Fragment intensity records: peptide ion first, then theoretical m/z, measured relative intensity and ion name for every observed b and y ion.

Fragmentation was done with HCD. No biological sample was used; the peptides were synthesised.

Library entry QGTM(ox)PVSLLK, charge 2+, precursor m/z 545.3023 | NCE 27
147.113[16] <y1+>; 186.087[5] <b2+>; 260.197[9] <y2+>; 287.135[3] <b3+>; 328.721[3] <y6++>; 373.281[4] <y3+>;
402.238[7] <y7++>; 434.170[3] <b4+>; 452.762[6] <y8++>; 460.313[21] <y4+>; 481.273[1] <y9++>; 559.381[4] <y5+>;
630.292[1] <b6+>; 656.434[100] <y6+>; 717.324[1] <b7+>; 803.470[7] <y7+>; 830.408[2] <b8+>; 904.517[5] <y8+>;
943.492[1] <b9+>; 961.539[5] <y9+>

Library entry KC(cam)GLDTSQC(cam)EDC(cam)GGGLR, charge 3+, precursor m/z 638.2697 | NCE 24
175.119[12] <y1+>; 288.203[3] <y2+>; 289.133[5] <b2+>; 310.153[13] <y6++>; 338.160[7] <b6++>; 345.224[10] <y3+>;
367.666[14] <y7++>; 381.676[9] <b7++>; 402.246[18] <y4+>; 432.187[6] <y8++>; 445.705[19] <b8++>; 459.267[61] <y5+>;
512.203[64] <y9++>; 525.721[29] <b9++>; 574.265[22] <b5+>; 576.232[37] <y10++>; 590.242[25] <b10++>; 619.298[56] <y6+>;
619.748[11] <y11++>; 647.756[31] <b11++>; 670.272[9] <y12++>; 675.313[37] <b6+>; 727.771[16] <b12++>; 727.785[16] <y13++>;
734.325[100] <y7+>; 762.345[44] <b7+>; 784.792[2] <b14++>; 863.368[75] <y8+>; 890.404[56] <b8+>; 892.853[2] <y16++>;
1023.398[81] <y9+>; 1050.434[8] <b9+>; 1151.457[5] <y10+>; 1179.477[6] <b10+>; 1294.504[7] <b11+>

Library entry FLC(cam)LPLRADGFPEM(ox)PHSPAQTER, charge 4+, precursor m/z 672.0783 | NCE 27
175.119[2] <y1+>; 261.160[17] <b2+>; 421.190[13] <b3+>; 511.754[6] <y9++>; 534.274[2] <b4+>; 572.303[1] <b10++>;
585.272[3] <y10++>; 604.305[1] <y5+>; 647.967[2] <y17+++>; 685.662[1] <y18+++>; 698.320[8] <y12++>; 701.358[6] <y6+>;
718.013[44] <y19+++>; 718.348[49] <b19+++>; 755.708[27] <y20+++>; 788.390[17] <y7+>; 800.365[4] <y14++>; 809.051[100] <y21+++>;
846.746[11] <y22+++>; 1022.501[4] <y9+>; 1077.019[1] <b19++>

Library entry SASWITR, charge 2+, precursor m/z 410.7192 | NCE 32
159.076[39] <b2+>; 175.119[96] <y1+>; 276.167[31] <y2+>; 288.169[9] <y4++>; 389.251[73] <y3+>; 575.330[45] <y4+>;
662.362[100] <y5+>; 733.399[8] <y6+>

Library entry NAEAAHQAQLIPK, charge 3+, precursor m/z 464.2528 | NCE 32
147.113[22] <y1+>; 186.087[11] <b2+>; 244.166[100] <y2+>; 315.130[3] <b3+>; 357.250[6] <y3+>; 397.183[1] <b8++>;
461.212[1] <b9++>; 467.777[11] <y8++>; 470.334[4] <y4+>; 503.296[7] <y9++>; 538.814[11] <y10++>; 598.392[3] <y5+>;
669.429[6] <y6+>; 793.359[1] <b8+>; 797.488[5] <y7+>; 934.547[2] <y8+>

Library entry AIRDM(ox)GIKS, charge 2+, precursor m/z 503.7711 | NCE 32
106.050[12] <y1+>; 185.128[5] <b2+>; 234.145[43] <y2+>; 330.660[4] <b6++>; 451.250[2] <b8++>; 456.257[19] <b4+>;
468.253[2] <y8++>; 551.286[6] <y5+>; 603.292[6] <b5+>; 660.313[44] <b6+>; 773.397[100] <b7+>; 822.414[3] <y7+>

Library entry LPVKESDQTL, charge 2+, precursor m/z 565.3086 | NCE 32
132.102[51] <y1+>; 211.144[41] <b2+>; 233.150[100] <y2+>; 310.213[14] <b3+>; 385.208[7] <b7++>; 438.307[9] <b4+>;
449.237[10] <b8++>; 499.761[39] <b9++>; 508.767[34] <y9++>; 567.350[8] <b5+>; 654.382[8] <b6+>; 769.409[36] <b7+>;
820.405[35] <y7+>; 897.468[72] <b8+>; 919.473[33] <y8+>; 998.515[34] <b9+>; 1016.526[35] <y9+>

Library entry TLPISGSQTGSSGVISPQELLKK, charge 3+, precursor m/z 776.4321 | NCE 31
147.113[20] <y1+>; 215.139[53] <b2+>; 275.208[17] <y2+>; 312.192[11] <b3+>; 388.292[11] <y3+>; 428.269[39] <y7++>;
471.785[38] <y8++>; 501.376[9] <y4+>; 528.327[24] <y9++>; 606.372[3] <y11++>; 630.419[7] <y5+>; 649.888[5] <y12++>;
693.404[5] <y13++>; 721.914[9] <y14++>; 772.438[14] <y15++>; 836.467[5] <y16++>; 855.530[75] <y7+>; 879.983[9] <y17++>;
908.494[24] <y18++>; 942.562[94] <y8+>; 952.010[100] <y19++>; 1008.552[20] <y20++>; 1055.646[55] <y9+>; 1057.079[77] <y21++>;
1154.714[5] <y10+>; 1211.736[14] <y11+>; 1298.768[12] <y12+>; 1385.800[5] <y13+>; 1442.821[13] <y14+>; 1543.869[9] <y15+>

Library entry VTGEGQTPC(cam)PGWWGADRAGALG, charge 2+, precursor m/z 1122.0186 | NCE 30
189.123[1] <y2+>; 201.123[8] <b2+>; 258.145[3] <b3+>; 387.187[7] <b4+>; 444.209[1] <b5+>; 544.320[22] <y6+>;
572.267[6] <b6+>; 657.323[9] <y13++>; 659.347[10] <y7+>; 673.315[11] <b7+>; 730.384[6] <y8+>; 737.338[3] <y14++>;
785.865[11] <y15++>; 787.406[40] <y9+>; 836.388[4] <y16++>; 928.413[1] <b17++>; 930.399[3] <b9+>; 973.485[40] <y10+>;
1027.451[2] <b10+>; 1084.473[1] <b11+>; 1084.503[1] <b21++>; 1159.564[9] <y11+>; 1216.586[7] <y12+>; 1270.552[2] <b12+>;
1313.639[67] <y13+>; 1456.631[2] <b13+>; 1473.669[9] <y14+>; 1570.722[100] <y15+>; 1671.770[14] <y16+>; 1856.850[1] <y18+>

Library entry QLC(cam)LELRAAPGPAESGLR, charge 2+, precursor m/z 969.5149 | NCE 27
175.119[66] <y1+>; 242.150[15] <b2+>; 432.257[87] <y4+>; 647.865[100] <y13++>; 768.928[19] <y15++>; 883.463[68] <y9+>;
913.492[20] <b7+>; 954.500[28] <y10+>; 984.530[17] <b8+>; 1025.537[42] <y11+>; 1055.567[45] <b9+>; 1506.773[52] <b14+>;
1763.911[19] <b17+>